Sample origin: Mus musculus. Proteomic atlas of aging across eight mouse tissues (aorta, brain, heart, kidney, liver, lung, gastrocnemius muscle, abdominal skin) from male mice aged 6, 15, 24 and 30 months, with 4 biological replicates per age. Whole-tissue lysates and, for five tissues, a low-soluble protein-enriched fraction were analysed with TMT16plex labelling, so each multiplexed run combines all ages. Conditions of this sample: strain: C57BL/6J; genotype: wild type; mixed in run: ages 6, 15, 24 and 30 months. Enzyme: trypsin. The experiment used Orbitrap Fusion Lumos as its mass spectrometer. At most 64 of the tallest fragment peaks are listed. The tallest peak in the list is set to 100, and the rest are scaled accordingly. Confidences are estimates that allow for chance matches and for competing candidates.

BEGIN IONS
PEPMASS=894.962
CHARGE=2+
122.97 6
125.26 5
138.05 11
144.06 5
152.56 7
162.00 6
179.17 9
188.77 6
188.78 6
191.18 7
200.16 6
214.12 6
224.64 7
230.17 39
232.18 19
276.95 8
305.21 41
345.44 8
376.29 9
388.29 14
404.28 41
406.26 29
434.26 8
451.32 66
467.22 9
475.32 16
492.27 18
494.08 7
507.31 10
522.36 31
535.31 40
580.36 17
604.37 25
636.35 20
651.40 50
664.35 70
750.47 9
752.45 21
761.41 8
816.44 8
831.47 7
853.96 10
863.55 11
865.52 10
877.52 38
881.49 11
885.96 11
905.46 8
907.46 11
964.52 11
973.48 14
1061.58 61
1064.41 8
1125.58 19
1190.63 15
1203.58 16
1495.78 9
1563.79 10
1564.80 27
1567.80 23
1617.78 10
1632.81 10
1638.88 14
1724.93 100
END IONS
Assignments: 451.32 = y1 +K(tmtpro); 522.36 = y2 +A; 651.40 = y3 +E; 752.45 = y4 +T; 881.49 = y5 +E; 1125.58 = y7 +PM(ox); 406.26 = b1 +(tmtpro)-T; 535.31 = b2 +E; 664.35 = b3 +E; 964.52 = y6-64; 1061.58 = y7-64; 1190.63 = y8-64; 973.48 = b6-64; 1203.58 = b8-64; 507.31 = a2; 636.35 = a3; 885.96 = parent-18(2+); 305.21 = tag ion
Proposed sequence: (tmtpro)-TEEPM(ox)ETEAK(tmtpro)
Probability correct: 99%
Chemical formula: C63[13C]14H127N13[15N]4O28S
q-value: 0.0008
Organism: Mus musculus
Observed mass: 1787.909 Da